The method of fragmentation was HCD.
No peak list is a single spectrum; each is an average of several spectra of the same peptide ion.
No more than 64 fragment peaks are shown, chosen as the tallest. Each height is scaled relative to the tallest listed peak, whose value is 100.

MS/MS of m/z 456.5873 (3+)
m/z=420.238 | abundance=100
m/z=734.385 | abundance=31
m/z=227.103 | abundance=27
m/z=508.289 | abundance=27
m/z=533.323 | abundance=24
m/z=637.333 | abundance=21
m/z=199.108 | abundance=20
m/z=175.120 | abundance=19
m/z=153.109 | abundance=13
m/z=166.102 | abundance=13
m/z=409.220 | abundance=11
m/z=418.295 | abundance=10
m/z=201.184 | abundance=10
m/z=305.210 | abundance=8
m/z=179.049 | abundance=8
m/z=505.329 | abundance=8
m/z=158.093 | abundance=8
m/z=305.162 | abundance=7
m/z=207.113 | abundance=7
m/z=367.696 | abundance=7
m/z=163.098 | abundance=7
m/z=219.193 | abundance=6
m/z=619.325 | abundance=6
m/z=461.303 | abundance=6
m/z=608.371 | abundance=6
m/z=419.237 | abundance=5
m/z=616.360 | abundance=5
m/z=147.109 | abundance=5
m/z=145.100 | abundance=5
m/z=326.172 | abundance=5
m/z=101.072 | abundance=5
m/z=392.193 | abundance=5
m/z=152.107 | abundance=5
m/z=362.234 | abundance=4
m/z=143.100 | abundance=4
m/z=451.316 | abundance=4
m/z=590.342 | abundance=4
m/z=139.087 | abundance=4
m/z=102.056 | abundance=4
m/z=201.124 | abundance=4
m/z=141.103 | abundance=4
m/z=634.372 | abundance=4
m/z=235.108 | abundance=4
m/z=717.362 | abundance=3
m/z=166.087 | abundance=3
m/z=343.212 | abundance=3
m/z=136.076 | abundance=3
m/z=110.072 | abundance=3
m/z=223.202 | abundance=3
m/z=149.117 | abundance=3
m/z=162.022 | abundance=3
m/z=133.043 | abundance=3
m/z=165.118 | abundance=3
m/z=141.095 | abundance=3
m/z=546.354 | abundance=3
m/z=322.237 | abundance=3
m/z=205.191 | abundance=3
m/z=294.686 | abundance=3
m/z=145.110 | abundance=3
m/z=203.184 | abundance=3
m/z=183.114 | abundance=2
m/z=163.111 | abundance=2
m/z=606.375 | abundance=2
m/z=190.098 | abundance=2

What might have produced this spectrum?
(+304.21)-DLTPEVSFR [secure, 99%]

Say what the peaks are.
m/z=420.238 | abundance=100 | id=b1+
m/z=734.385 | abundance=31 | id=y6+
m/z=227.103 | abundance=27 | id=internal PE
m/z=508.289 | abundance=27 | id=y4+
m/z=533.323 | abundance=24 | id=b2+
m/z=637.333 | abundance=21 | id=y5+
m/z=199.108 | abundance=20 | id=internal TP
m/z=175.120 | abundance=19 | id=y1+
m/z=153.109 | abundance=13 | id=none
m/z=166.102 | abundance=13 | id=none
m/z=409.220 | abundance=11 | id=y3+
m/z=418.295 | abundance=10 | id=none
m/z=201.184 | abundance=10 | id=none
m/z=305.210 | abundance=8 | id=intact tag
m/z=179.049 | abundance=8 | id=none
m/z=505.329 | abundance=8 | id=a2+
m/z=158.093 | abundance=8 | id=y1-NH3+
m/z=305.162 | abundance=7 | id=y2-NH3+
m/z=207.113 | abundance=7 | id=internal SF-CO
m/z=367.696 | abundance=7 | id=y6++
m/z=163.098 | abundance=7 | id=none
m/z=219.193 | abundance=6 | id=none
m/z=619.325 | abundance=6 | id=y5-H2O+
m/z=461.303 | abundance=6 | id=none
m/z=608.371 | abundance=6 | id=none
m/z=419.237 | abundance=5 | id=none
m/z=616.360 | abundance=5 | id=b3-H2O+
m/z=147.109 | abundance=5 | id=none
m/z=145.100 | abundance=5 | id=none
m/z=326.172 | abundance=5 | id=internal PEV
m/z=101.072 | abundance=5 | id=none
m/z=392.193 | abundance=5 | id=y3-NH3+
m/z=152.107 | abundance=5 | id=none
m/z=362.234 | abundance=4 | id=none
m/z=143.100 | abundance=4 | id=none
m/z=451.316 | abundance=4 | id=none
m/z=590.342 | abundance=4 | id=none
m/z=139.087 | abundance=4 | id=none
m/z=102.056 | abundance=4 | id=imm. E
m/z=201.124 | abundance=4 | id=none
m/z=141.103 | abundance=4 | id=none
m/z=634.372 | abundance=4 | id=b3+
m/z=235.108 | abundance=4 | id=internal SF
m/z=717.362 | abundance=3 | id=y6-NH3+
m/z=166.087 | abundance=3 | id=none
m/z=343.212 | abundance=3 | id=none
m/z=136.076 | abundance=3 | id=none
m/z=110.072 | abundance=3 | id=none
m/z=223.202 | abundance=3 | id=none
m/z=149.117 | abundance=3 | id=none
m/z=162.022 | abundance=3 | id=none
m/z=133.043 | abundance=3 | id=none
m/z=165.118 | abundance=3 | id=none
m/z=141.095 | abundance=3 | id=none
m/z=546.354 | abundance=3 | id=none
m/z=322.237 | abundance=3 | id=none
m/z=205.191 | abundance=3 | id=none
m/z=294.686 | abundance=3 | id=none
m/z=145.110 | abundance=3 | id=none
m/z=203.184 | abundance=3 | id=none
m/z=183.114 | abundance=2 | id=none
m/z=163.111 | abundance=2 | id=none
m/z=606.375 | abundance=2 | id=a3+
m/z=190.098 | abundance=2 | id=none

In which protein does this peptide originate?
Anaerobic dimethyl sulfoxide reductase chain B (dmsB, P18776), residues 29 to 37.